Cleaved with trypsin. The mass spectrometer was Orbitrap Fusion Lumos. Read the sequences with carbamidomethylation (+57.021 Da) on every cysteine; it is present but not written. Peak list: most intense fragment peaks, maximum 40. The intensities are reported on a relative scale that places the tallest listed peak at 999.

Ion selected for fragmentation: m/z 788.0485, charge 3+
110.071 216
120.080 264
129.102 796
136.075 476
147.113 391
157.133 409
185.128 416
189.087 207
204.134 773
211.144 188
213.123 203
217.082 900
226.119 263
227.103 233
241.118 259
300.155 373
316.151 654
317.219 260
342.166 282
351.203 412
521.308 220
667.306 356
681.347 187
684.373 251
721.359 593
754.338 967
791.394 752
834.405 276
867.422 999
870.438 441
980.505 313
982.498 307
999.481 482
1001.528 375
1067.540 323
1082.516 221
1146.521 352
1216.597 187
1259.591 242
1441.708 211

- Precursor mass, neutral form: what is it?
  Take the m/z, subtract 1.00728, multiply what remains by 3, and you get 2361.124 Da.

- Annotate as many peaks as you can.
    147.113 y_1 +K
  204.134 y_2 +G
  351.203 y_3 +F
  667.306 y_6 +SND
  754.338 y_7 +S
  867.422 y_8 +L
  980.505 y_9 +L
  1067.540 y_10 +S
  185.128 b_2 +IA
  300.155 b_3 +D
  791.394 b_7
  1001.528 b_9 +PI
  129.102 y_1-H2O
  870.438 b_8-H2O
  157.133 a_2
  211.144 int PI
  227.103 int EP
  120.080 imm(F)
  136.075 imm(Y)

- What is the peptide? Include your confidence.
  IADYKAEPIM[+15.9949]M[+15.9949]SLLSSNDFGK
Chance of being right: 99%

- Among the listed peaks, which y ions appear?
  y1, y2, y3, y6, y7, y8, y9 and y10.

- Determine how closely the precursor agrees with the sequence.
  From the calculated m/z, 788.0484, an error of +0.2 ppm follows.